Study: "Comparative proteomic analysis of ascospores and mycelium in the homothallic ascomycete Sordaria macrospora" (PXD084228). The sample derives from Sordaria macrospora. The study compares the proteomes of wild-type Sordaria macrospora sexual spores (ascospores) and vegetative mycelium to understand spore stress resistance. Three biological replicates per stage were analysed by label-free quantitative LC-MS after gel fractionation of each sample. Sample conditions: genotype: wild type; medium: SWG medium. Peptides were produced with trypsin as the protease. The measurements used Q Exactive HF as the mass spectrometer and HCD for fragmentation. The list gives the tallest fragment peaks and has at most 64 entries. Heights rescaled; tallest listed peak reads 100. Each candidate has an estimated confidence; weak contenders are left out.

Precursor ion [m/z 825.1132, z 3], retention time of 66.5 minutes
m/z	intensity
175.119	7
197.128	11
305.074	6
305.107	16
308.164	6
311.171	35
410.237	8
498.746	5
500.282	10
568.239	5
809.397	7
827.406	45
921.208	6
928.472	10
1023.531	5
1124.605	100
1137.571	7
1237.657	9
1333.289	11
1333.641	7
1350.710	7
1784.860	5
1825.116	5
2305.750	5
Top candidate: [+57.0215]-HLGFDSIPVNVIPVTQAQPVER (prob. 0.20) or H[+57.0215]LGFDSIPVNVIPVTQAQPVER (prob. 0.15) or HLGFD[+57.0215]SIPVNVIPVTQAQPVER (prob. 0.05)
Peaks accounted for, taking the likeliest candidate:
* 1124.605 = y10
* 827.406 = b7
* 311.171 = internal PVN
* 197.128 = internal PV
* 500.282 = y4
* 809.397 = b7-18
* 1137.571 = b10
* 175.119 = y1
* 1023.531 = b9